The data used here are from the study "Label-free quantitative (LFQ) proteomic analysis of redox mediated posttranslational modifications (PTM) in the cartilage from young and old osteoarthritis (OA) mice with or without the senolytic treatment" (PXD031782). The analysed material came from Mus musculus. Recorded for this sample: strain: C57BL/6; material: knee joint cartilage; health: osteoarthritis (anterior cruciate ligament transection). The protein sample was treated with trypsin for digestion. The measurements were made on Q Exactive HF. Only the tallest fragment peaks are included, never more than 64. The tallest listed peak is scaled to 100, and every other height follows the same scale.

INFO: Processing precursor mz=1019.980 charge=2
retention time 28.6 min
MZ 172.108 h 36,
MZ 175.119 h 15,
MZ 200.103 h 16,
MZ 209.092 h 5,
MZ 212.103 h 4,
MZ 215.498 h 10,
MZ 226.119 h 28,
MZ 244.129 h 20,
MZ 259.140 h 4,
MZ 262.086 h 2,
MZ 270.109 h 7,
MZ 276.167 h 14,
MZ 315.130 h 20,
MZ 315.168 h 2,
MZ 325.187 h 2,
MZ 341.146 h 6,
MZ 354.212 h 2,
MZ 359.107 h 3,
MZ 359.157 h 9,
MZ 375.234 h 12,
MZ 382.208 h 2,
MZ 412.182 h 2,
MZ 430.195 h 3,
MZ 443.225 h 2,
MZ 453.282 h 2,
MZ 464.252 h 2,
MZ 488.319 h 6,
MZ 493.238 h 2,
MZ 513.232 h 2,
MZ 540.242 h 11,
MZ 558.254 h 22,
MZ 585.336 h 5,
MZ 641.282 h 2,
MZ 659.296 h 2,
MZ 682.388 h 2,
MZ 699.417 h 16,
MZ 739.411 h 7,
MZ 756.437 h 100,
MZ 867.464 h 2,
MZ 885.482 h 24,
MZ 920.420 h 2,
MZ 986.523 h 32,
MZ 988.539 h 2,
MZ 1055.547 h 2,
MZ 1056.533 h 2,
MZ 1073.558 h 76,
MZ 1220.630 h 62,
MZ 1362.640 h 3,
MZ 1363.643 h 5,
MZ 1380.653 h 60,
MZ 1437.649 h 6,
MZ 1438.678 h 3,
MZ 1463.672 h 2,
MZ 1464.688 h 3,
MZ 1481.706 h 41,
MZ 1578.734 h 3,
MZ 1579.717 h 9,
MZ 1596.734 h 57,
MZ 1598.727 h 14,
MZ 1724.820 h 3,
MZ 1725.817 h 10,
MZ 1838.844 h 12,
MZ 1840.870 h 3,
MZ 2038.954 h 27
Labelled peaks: 172.108 a2, 175.119 y1, 200.103 b2, 212.103 int. PN, 244.129 int. DK, 259.140 y2-NH3, 262.086 int. TC(cam), 276.167 y2, 315.130 b3, 315.168 int. ADK, 325.187 int. PNL, 359.157 int. DKD, 375.234 y3, 382.208 int. GPNL, 430.195 int. ADKD, 443.225 b4, 488.319 y4, 540.242 b5-H2O, 558.254 b5, 585.336 y5-NH3, 641.282 b6-H2O, 659.296 b6, 682.388 y6-NH3, 699.417 y6, 739.411 y7-NH3, 756.437 y7, 867.464 y8-H2O, 885.482 y8, 920.420 y16^2+, 986.523 y9, 1055.547 y10-H2O, 1056.533 y10-NH3, 1073.558 y10, 1220.630 y11, 1362.640 y12-H2O, 1363.643 y12-NH3, 1380.653 y12, 1464.688 y13-NH3, 1481.706 y13, 1578.734 y14-H2O, 1579.717 y14-NH3, 1596.734 y14, 1724.820 y15, 2038.954 precursor
Peptide matches:
1. (cam)-AADKDTC(cam)FSTEGPNLVTR (prob. 75%)
2. something unlisted (prob. 25%)